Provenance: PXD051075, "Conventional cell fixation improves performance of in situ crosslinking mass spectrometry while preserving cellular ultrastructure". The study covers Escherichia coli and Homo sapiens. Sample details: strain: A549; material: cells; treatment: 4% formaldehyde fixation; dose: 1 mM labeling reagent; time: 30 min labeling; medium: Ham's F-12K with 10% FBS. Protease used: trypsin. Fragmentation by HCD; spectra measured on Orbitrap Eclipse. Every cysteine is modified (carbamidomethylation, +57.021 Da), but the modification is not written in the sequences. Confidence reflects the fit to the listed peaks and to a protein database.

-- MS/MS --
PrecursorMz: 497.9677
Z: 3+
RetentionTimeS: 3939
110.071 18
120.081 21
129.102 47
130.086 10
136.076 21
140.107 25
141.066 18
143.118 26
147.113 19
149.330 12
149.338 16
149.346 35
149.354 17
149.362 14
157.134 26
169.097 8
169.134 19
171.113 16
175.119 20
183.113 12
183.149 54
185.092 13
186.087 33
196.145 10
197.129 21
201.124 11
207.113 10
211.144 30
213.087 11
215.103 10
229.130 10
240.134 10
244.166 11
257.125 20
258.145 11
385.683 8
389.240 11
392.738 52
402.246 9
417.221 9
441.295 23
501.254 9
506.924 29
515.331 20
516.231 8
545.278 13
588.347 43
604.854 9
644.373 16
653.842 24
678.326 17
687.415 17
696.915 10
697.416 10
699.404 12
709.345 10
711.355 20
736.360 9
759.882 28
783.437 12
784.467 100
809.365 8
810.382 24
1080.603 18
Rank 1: VALKGPQVDVK(+56.03)GPK
How sure: very weak
Fragment matches:
mz,ion
147.113,y1
244.166,y2
699.404,y6
1080.603,y10
604.854,y11++
696.915,y13++
171.113,b2
129.102,y1-H2O
130.086,y1-NH3
143.118,a2
697.416,y13++ isotope